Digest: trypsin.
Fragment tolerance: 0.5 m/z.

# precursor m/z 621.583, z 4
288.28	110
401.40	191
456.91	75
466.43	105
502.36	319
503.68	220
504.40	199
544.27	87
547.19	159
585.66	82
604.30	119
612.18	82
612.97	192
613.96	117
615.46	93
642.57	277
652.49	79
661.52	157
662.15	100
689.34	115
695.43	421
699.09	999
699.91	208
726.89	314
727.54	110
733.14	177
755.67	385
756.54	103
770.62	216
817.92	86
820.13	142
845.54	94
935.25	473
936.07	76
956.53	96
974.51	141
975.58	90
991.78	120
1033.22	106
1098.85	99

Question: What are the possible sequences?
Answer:
  KREEQQIQDQIIEDDLTLIR (prob. 99%)

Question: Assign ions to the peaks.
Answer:
288.28 → y2+
401.40 → y3+
502.36 → y4+
615.46 → y5+
845.54 → y7+
974.51 → y8+
456.91 → b7++
642.57 → b10++
699.09 → b11++
466.43 → b11+++
755.67 → b12++
820.13 → b13++
547.19 → b13+++
585.66 → b14+++
935.25 → b15++
991.78 → b16++
661.52 → b16+++
695.43 → b17+++
1098.85 → b18++
770.62 → b19+++
956.53 → y8-H2O+
1033.22 → b17-H2O++
975.58 → y8+ iso1